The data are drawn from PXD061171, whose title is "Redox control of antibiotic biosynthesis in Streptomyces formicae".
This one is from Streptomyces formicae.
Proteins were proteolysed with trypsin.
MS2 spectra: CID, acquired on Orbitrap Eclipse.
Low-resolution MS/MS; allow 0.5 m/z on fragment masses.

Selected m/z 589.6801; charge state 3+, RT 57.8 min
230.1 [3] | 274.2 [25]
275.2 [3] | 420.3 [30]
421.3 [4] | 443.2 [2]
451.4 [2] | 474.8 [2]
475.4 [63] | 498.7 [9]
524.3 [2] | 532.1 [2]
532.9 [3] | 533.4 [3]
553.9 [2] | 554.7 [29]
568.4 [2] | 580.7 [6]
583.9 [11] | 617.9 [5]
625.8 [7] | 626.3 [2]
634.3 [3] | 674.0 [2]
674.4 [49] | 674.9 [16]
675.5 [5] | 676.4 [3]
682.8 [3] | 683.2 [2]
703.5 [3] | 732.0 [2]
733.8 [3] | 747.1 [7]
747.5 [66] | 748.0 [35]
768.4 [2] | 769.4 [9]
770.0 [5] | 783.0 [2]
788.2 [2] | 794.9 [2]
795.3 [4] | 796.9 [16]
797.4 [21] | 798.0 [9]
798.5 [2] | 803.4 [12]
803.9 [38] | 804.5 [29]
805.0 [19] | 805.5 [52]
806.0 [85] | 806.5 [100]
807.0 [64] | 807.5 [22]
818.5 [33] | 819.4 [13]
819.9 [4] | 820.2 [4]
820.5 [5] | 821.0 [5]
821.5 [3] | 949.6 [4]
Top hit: [TMTpro]-DLGIDK[TMTpro]NEVR [almost certain, 99%]
Theoretical neutral mass: 1766.0183 Da
Error: +0.1 ppm
Matched intensity: 34%
Cleavages seen: 6 of 9
Source protein: Collagen alpha 1(I) chain (KY5_5320c, A0A291QFK4)
Position in protein: 258-267
Protein's organism: Streptomyces formicae
Neutral mass: 1766.018 Da
Assignments:
230.1 [3] ? | 274.2 [25] y2+
275.2 [3] ? | 420.3 [30] b1+
421.3 [4] b1+ isotope | 443.2 [2] ?
451.4 [2] ? | 474.8 [2] ?
475.4 [63] y5++ | 498.7 [9] ?
524.3 [2] ? | 532.1 [2] ?
532.9 [3] y6++ | 533.4 [3] b2+
553.9 [2] ? | 554.7 [29] ?
568.4 [2] ? | 580.7 [6] ?
583.9 [11] p-H2O+++ | 617.9 [5] y8++
625.8 [7] ? | 626.3 [2] ?
634.3 [3] ? | 674.0 [2] ?
674.4 [49] y9++ | 674.9 [16] ?
675.5 [5] ? | 676.4 [3] ?
682.8 [3] ? | 683.2 [2] ?
703.5 [3] b4+ | 732.0 [2] ?
733.8 [3] ? | 747.1 [7] ?
747.5 [66] b8++ | 748.0 [35] ?
768.4 [2] ? | 769.4 [9] ?
770.0 [5] ? | 783.0 [2] ?
788.2 [2] ? | 794.9 [2] ?
795.3 [4] ? | 796.9 [16] ?
797.4 [21] b9++ | 798.0 [9] ?
798.5 [2] ? | 803.4 [12] ?
803.9 [38] ? | 804.5 [29] ?
805.0 [19] ? | 805.5 [52] ?
806.0 [85] ? | 806.5 [100] ?
807.0 [64] ? | 807.5 [22] ?
818.5 [33] b5+ | 819.4 [13] b5+ isotope
819.9 [4] ? | 820.2 [4] ?
820.5 [5] ? | 821.0 [5] ?
821.5 [3] ? | 949.6 [4] y5+